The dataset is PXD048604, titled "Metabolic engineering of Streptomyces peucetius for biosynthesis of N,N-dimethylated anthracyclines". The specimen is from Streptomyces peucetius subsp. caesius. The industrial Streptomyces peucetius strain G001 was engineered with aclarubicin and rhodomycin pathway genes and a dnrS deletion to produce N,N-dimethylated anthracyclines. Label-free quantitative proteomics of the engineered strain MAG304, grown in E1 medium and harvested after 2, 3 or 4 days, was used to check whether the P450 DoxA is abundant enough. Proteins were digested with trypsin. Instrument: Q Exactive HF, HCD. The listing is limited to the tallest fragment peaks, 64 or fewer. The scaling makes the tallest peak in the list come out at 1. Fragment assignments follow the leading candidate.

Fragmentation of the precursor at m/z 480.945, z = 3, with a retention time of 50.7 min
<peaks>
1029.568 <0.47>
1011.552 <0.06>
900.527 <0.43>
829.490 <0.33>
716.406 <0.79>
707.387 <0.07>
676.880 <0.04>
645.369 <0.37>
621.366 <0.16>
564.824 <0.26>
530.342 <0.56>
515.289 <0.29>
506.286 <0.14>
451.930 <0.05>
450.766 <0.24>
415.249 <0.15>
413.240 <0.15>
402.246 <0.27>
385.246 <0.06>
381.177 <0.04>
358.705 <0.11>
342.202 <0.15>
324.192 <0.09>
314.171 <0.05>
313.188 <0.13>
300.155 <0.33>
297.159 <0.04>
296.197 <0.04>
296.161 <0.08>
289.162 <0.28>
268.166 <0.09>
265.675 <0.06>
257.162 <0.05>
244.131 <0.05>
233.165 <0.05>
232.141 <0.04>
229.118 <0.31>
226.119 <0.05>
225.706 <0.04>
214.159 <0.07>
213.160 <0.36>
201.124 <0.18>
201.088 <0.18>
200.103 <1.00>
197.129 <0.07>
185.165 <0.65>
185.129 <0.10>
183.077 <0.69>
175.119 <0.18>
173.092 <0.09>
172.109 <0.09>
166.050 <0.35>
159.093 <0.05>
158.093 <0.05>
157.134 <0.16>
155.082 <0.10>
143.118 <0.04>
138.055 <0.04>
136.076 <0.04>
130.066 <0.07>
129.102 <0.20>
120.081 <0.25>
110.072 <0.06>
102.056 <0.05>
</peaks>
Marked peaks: 102.056: immonium E, 157.134: internal AI-CO, 158.093: y1-NH3, 172.109: a2, 173.092: internal EA-CO, 175.119: y1, 183.077: b2-NH3, 185.129: internal AI, 185.165: internal LV-CO, 200.103: b2, 201.088: internal EA, 201.124: internal VE-CO, 213.160: internal LV, 229.118: internal VE, 232.141: y2, 244.131: internal DK, 257.162: y5-NH3 2+, 265.675: y5 2+, 289.162: y3, 296.161: b3-NH3, 300.155: internal VEA, 313.188: b3, 314.171: internal EAI, 324.192: internal LVE-H2O, 342.202: internal LVE, 358.705: y7 2+, 402.246: y4, 413.240: internal LVEA, 415.249: y8 2+, 450.766: y9 2+, 506.286: y10-H2O 2+, 515.289: y10 2+, 530.342: y5, 564.824: y11 2+, 621.366: y12 2+, 645.369: y6, 676.880: y13-NH3 2+, 716.406: y7, 829.490: y8, 900.527: y9, 1011.552: y10-H2O, 1029.568: y10
Possible identities: {"AQLVEAIADKLGGR": 0.99}
PTMs: none; Molecular formula: C62H109N19O20; Intensity explained: 85%; Cleavages seen: 12 of 13; Protein match: HU family DNA-binding protein (OGH68_26335, A0ABY6ICN1); Location: 4-17; Protein's organism: Streptomyces peucetius; Stretches of unproven order: A1-Q2